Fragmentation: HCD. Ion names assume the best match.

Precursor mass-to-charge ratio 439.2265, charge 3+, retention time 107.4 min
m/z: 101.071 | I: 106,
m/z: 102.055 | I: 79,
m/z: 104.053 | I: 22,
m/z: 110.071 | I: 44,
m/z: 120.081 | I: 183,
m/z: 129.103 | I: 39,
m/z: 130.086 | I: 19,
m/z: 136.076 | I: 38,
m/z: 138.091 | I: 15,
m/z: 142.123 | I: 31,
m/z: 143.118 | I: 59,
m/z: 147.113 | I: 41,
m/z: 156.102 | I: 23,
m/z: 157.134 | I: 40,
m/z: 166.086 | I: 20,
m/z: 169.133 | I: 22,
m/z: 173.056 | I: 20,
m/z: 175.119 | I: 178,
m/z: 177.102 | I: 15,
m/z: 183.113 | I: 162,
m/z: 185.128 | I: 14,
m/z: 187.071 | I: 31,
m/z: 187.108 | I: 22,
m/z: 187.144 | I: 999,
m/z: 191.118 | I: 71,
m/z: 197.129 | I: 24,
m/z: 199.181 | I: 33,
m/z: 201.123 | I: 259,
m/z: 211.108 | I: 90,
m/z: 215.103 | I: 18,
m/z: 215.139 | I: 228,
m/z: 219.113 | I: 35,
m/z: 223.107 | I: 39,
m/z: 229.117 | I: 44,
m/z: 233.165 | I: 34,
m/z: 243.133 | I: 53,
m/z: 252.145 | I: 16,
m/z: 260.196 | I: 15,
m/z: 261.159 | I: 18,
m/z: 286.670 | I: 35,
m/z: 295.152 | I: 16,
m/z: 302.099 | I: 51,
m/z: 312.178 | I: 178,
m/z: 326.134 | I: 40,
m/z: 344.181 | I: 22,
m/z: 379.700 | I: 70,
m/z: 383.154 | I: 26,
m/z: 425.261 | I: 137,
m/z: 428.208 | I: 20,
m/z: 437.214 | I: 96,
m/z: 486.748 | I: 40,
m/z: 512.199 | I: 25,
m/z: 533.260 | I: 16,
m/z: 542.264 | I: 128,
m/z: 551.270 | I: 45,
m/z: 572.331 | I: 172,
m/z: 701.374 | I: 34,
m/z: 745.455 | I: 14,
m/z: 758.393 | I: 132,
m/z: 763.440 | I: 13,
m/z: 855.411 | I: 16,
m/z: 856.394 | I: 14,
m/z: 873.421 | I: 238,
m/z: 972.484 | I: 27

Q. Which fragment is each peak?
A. E immonium at 102.055, H immonium at 110.071, F immonium at 120.081, internal-DG at 173.056, y1 at 175.119, internal-GE at 187.071, internal-VD-CO at 187.108, a2 at 187.144, b2-H2O at 197.129, internal-EV-CO at 201.123, internal-EV-H2O at 211.108, internal-VD at 215.103, b2 at 215.139, internal-EV at 229.117, internal-FL-CO at 233.165, internal-LE at 243.133, internal-FL at 261.159, y4 2+ at 286.670, y2-NH3 at 295.152, internal-DGE at 302.099, y2 at 312.178, b3 at 344.181, y6 2+ at 379.700, y3 at 425.261, y7-H2O 2+ at 428.208, y7 2+ at 437.214, y8 2+ at 486.748, y9-H2O 2+ at 542.264, y9 2+ at 551.270, y4 at 572.331, y5 at 701.374, y6 at 758.393, y7-H2O at 855.411, y7-NH3 at 856.394, y7 at 873.421, y8 at 972.484

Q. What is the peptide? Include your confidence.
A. TLEVDGEFLHR
Confidence: secure, 99%
Other candidates: none in contention